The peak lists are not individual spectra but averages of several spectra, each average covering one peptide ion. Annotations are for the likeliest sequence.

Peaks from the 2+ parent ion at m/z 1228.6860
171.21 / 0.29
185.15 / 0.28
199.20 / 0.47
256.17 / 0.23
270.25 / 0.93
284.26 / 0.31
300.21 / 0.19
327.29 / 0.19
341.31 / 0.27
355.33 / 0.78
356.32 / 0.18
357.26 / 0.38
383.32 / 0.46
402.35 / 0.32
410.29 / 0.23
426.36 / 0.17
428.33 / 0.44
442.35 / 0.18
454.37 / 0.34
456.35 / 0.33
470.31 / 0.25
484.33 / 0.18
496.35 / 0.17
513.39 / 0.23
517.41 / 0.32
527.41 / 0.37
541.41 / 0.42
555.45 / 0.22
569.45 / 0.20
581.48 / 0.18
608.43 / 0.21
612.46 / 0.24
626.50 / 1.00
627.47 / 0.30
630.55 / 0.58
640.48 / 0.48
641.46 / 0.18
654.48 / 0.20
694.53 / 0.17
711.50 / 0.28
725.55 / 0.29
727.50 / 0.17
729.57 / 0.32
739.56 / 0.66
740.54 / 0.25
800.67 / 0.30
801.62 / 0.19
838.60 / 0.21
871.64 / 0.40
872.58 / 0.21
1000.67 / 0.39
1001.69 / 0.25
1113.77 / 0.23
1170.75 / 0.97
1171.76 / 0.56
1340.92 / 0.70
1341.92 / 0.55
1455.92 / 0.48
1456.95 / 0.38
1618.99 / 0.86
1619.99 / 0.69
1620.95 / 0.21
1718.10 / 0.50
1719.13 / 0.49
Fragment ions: 171.21 is a2 | 199.20 is b2 | 270.25 is b3 | 355.33 is a4 | 383.32 is b4 | 402.35 is y4 | 426.36 is a5 | 454.37 is b5 | 517.41 is y5 | 608.43 is b7-H2O | 612.46 is y6-H2O | 626.50 is b7 | 627.47 is b7 M+1 | 630.55 is y6 | 711.50 is a8 or y7-H2O | 729.57 is y7 | 739.56 is b8 | 740.54 is b8 M+1 | 800.67 is y8 | 801.62 is y8 M+1 | 838.60 is b9 | 871.64 is y9 | 872.58 is y9 M+1 | 1000.67 is y10 | 1001.69 is b10 | 1113.77 is y11 | 1170.75 is y12 | 1171.76 is y12 M+1 | 1340.92 is y14 | 1341.92 is y14 M+1 | 1455.92 is y15 | 1618.99 is y16 | 1619.99 is y16 M+1 | 1718.10 is y17 | 1719.13 is y17 M+1
Rank 1: VVALAGDIVYDGLGLEAAVLDALAK
Confidence: 0.99
Modifications: none
Monoisotopic mass: 2455.3574 Da
Share of listed intensity explained: 68%
Cleavages seen: 18 of 24
Stretches of unproven order: G6-D7, G12-L13, A22-K25

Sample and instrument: Species sampled: Zea mays. Fragmentation: HCD. Expect fragment mass errors of up to 0.5 m/z.